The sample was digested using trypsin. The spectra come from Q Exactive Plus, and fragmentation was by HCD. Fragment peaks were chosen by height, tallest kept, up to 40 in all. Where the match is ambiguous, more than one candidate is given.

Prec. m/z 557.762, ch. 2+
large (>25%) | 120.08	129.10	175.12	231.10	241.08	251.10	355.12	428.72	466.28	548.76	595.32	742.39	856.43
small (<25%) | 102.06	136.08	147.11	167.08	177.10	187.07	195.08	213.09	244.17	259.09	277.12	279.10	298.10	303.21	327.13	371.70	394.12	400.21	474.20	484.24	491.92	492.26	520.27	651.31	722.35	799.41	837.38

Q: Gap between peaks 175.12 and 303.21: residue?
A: A difference of 128.09 is observed; it matches lysine (K), residue mass 128.09.

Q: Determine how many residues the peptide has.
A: 9 amino acid residues.

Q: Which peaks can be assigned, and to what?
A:
mz,ion
175.12,y1 +R
303.21,y2 +K
466.28,y3 +Y
595.32,y4 +E
742.39,y5 +F
371.70,y5^2
799.41,y6 +G
400.21,y6^2
856.43,y7 +G
428.72,y7^2
259.09,b2 +EE
484.24,y8-H2O^2
241.08,b2-H2O
298.10,b3-H2O
355.12,b4-H2O
102.06,a1
231.10,a2
548.76,p-H2O^2
187.07,int(EG)
277.12,int(FE)
120.08,F immonium
136.08,Y immonium

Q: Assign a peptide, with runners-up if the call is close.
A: EEGGFEYKR
Chance of being right: 0.99

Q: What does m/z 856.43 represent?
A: m/z 856.43 is y7: the last 7 residues (GGFEYKR), charge 1+.

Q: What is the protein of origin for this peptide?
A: Coatomer subunit gamma-1 (COPG1, Q9Y678), residues 407 to 415.

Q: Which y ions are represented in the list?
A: y1, y2, y3, y4, y5, y6 and y7.